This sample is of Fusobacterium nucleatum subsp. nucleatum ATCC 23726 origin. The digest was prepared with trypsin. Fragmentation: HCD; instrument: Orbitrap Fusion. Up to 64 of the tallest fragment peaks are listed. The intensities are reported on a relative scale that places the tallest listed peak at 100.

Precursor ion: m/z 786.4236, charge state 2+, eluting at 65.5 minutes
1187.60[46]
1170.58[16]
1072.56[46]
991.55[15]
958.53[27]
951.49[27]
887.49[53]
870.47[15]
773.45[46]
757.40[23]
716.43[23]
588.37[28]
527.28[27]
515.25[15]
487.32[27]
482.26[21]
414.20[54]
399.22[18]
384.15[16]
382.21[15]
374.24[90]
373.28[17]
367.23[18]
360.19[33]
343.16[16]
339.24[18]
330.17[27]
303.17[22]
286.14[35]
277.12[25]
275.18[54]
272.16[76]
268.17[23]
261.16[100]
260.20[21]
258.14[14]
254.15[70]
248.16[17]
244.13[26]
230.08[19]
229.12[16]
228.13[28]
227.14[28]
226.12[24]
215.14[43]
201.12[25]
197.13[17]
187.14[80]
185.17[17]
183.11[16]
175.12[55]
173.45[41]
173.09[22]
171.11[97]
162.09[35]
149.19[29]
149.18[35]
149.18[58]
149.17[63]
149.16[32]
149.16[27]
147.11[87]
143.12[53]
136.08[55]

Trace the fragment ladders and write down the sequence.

The precursor has m/z 786.4236 and charge 2+, which gives a neutral mass of 1570.833 Da.

y ladder, starting at 19.018 for water plus a proton, read from the C-terminus:
y1 147.11: +128.09 = K
y2 261.16: +114.05 = N
y3 374.24: +113.08 = L/I
y4 487.32: +113.08 = L/I
y5 588.37: +101.05 = T
y? 716.43: +128.06 = a mass that would fit Q, or A + G
y? 773.45: +57.02 = G
y? 887.49: +114.04 = N
y? 958.53: +71.04 = A
y? 1072.56: +114.03 = N
y? 1187.60: +115.04 = D
MH+ minus the last y ion: 384.24 = unidentified residues

From a start of one proton (1.007), the b ions read from the N-terminal end:
b2 171.11: +170.10 = a mass that would fit A + V, or G + L/I
b3 272.16: +101.05 = T

The complement of y 1187.60 lies 113.09 from b 272.16: L/I

So far the sequence reads {170.10}TLDNANG{128.06}TLLNK, with masses in place of the unread parts. L stands for leucine or isoleucine, which have the same mass.

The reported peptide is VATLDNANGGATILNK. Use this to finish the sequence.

VA weighs 170.106, for the gap of 170.10.
GA weighs 128.059, for the gap of 128.06.
Peptide mass: 1570.831 Da (calculated).

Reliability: confident
Identified fragments: a2+ at 143.12 | y1+ at 147.11 | b2+ at 171.11 | int AT at 173.09 | int TL-CO at 187.14 | int TL-H2O at 197.13 | int LD-CO at 201.12 | int TL at 215.14 | int LN at 228.13 | int LD at 229.12 | int DN at 230.08 | y2-NH3+ at 244.13 | b3-H2O+ at 254.15 | y2+ at 261.16 | b3+ at 272.16 | int TLD at 330.17 | int LDN at 343.16 | b4-H2O+ at 367.23 | y3+ at 374.24 | int LDNA at 414.20 | b5-H2O+ at 482.26 | y4+ at 487.32 | y5+ at 588.37 | y7+ at 716.43 | y8+ at 773.45 | y9-NH3+ at 870.47 | y9+ at 887.49 | y10+ at 958.53 | y11+ at 1072.56 | y12-NH3+ at 1170.58 | y12+ at 1187.60